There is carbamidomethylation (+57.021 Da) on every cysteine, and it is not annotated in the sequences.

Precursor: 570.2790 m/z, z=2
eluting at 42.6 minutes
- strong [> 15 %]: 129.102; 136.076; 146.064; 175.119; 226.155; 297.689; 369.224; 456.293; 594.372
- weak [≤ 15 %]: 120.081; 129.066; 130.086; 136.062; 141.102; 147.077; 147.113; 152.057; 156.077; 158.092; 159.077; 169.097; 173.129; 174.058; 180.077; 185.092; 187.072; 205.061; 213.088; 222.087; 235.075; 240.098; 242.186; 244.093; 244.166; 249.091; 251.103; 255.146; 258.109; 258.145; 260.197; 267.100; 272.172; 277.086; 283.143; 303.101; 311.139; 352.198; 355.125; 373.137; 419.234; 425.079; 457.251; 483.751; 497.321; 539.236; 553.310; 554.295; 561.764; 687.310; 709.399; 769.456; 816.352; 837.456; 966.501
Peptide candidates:
1. (ac)-MEQDPKPPR (secure, 99%)
Mods: acetylation on the N-terminus; Elemental formula: C48H78N14O16S; Theoretical neutral mass: 1138.5441 Da; Explained intensity: 41%; Cleavages seen: 8 of 8; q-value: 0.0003; Protein: Isoform 2 of Ribosomal protein S6 kinase alpha-1 (RPS6KA1, Q15418-2); Measured neutral mass: 1138.543 Da; Residues whose order the peaks leave open: none
Peak identities:
- y5, 594.37
- y3, 369.22
- y1, 175.12
- a1, 146.06
- y5++, 297.69
- b1, 174.06
- y2, 272.17
- y6, 709.40
- internal EQD-H2O, 355.13
- y8++, 483.75
- y7, 837.46
- y8, 966.50
- internal EQD, 373.14
- y4, 497.32
- y3-NH3, 352.20
- y2-NH3, 255.15
- y1-NH3, 158.09
- b2, 303.10
- y7++, 419.23
- parent-NH3++, 561.76

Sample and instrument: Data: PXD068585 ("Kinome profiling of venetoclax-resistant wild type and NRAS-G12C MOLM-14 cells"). This sample is of Homo sapiens origin. Sample details: strain: MOLM-14; material: cells; genotype: NRAS G12C; extract: multiplexed kinase inhibitor bead enrichment. Cleavage enzyme: trypsin. Spectra from Q Exactive HF, fragmentation method HCD.